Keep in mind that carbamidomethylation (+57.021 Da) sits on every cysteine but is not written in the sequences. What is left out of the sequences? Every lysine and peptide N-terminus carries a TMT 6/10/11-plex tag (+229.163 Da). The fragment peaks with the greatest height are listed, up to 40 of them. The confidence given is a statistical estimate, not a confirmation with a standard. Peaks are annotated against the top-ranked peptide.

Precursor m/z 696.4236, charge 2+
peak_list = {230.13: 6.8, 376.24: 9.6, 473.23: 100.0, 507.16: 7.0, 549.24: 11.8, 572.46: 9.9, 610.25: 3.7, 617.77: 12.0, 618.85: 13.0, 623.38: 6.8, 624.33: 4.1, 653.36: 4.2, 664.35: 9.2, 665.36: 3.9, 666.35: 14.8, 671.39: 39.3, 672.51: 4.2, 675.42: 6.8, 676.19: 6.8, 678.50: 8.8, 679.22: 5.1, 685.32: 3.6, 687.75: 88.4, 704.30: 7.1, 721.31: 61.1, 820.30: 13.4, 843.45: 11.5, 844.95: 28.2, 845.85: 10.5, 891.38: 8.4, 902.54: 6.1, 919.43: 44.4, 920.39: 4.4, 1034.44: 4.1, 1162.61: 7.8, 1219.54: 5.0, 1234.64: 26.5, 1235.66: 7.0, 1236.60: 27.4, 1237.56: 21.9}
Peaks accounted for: 376.24 y1 | 473.23 y2 | 572.46 y3 | 671.39 y4 | 843.45 y6 | 549.24 b2 | 721.31 b4 | 820.30 b5 | 919.43 b6 | 653.36 y4-H2O | 704.30 b4-NH3 | 902.54 b6-NH3 | 891.38 a6 | 687.75 parent-H2O(2+) | 672.51 y4 M+1 | 920.39 b6 M+1
Peptide candidates: {"YRGDVVPK": "high, 99%"}
Chemical formula: C58[13C]8H108N14[15N]2O16
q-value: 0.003
Measured neutral mass: 1390.833 Da
Specificity: one end was not made by the enzyme
Order not shown by the fragments: Y1-R2, G3-D4

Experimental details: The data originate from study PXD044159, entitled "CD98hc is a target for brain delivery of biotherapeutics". Sample: Homo sapiens. For digestion, trypsin was used. Instrument: Orbitrap Fusion, CID. The fragment scans are low resolution (about ±0.5 m/z).